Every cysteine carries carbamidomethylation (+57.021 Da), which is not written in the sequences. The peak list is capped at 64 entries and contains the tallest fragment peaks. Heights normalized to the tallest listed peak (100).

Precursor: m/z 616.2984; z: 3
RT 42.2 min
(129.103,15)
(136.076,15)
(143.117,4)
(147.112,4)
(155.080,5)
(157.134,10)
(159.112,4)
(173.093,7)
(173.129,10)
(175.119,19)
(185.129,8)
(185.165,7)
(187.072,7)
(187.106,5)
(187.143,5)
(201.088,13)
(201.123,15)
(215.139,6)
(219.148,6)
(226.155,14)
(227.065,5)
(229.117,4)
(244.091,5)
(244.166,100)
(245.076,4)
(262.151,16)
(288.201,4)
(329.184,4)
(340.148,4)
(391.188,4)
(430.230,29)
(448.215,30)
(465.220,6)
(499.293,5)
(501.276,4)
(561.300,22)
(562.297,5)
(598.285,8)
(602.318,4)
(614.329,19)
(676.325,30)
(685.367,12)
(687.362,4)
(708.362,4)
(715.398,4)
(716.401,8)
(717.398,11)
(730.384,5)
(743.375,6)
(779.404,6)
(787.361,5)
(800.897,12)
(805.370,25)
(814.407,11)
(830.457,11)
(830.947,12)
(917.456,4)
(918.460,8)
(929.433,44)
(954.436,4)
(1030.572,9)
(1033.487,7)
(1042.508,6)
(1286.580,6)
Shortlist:
* TRAGLDAEDLEDLGESR - 99%
PTMs: none
Calculated monoisotopic mass: 1845.8704 Da
Precursor mass error: +1.6 ppm
Intensity explained: 39%
Backbone bonds with an ion: 12 of 16
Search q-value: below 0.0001
Protein: RNA helicase (rhlE, Q0RCZ1)
Protein positions: 380-396
Organism: Frankia alni
Precursor neutral mass: 1845.873 Da
Residues the ladder does not order: T1-L5
Fragment assignments: y1+ (175.119); y2+ (262.151); y3+ (391.188); y4+ (448.215); y5+ (561.300); y6+ (676.325); y7+ (805.370); y8+ (918.460); y9+ (1033.487); b5+ (499.293); b6+ (614.329); b7+ (685.367); b8+ (814.407); b9+ (929.433); b9++ (465.220); b10+ (1042.508); b12+ (1286.580); y7-H2O+ (787.361)

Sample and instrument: Taxonomy: Frankia alni ACN14a. Conditions of this sample: strain: ACN14a. Cleaved with trypsin. MS instrument: Q Exactive.